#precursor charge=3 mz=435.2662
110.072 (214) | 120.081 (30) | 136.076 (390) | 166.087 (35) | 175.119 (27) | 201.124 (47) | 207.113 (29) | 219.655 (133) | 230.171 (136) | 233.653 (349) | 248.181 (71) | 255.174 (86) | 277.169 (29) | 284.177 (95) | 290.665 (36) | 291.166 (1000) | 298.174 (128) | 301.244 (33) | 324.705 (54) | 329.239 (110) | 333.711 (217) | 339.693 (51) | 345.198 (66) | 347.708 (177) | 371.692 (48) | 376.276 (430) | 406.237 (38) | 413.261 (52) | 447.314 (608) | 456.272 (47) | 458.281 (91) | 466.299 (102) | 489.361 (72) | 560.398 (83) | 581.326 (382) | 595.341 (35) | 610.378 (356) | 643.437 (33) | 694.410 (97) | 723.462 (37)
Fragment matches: y1 (376.276), y2 (447.314), y3 (610.378), y4 (723.462), b1 (329.239), b2 (466.299), b2^2+ (233.653), b3 (581.326), b3^2+ (291.166), b4 (694.410), b4^2+ (347.708), a1 (301.244), imm. H (110.072), imm. Y (136.076), cleaved tag (230.171)
Proposed sequence: (tmt)-VHDLYAK(tmt), 0.99
Mods: a TMT 6/10/11-plex tag on the N-terminus and a TMT 6/10/11-plex tag on K7; Theoretical neutral mass: 1302.7702 Da; Cleavages seen: 6 of 6; Source protein: Uncharacterized protein (DQK91_14095, A0A6P1ZE46); Neutral mass: 1302.777 Da

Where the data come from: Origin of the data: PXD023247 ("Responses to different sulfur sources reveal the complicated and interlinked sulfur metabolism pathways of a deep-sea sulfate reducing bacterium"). Sample from Oceanidesulfovibrio marinus. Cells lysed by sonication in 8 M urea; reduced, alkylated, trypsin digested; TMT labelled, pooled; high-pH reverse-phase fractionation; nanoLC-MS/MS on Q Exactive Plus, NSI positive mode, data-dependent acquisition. Sample details: run type: fraction series; strain: CS1; material: cells. Protein cleavage by trypsin. MS2 spectra: HCD, acquired on Q Exactive Plus.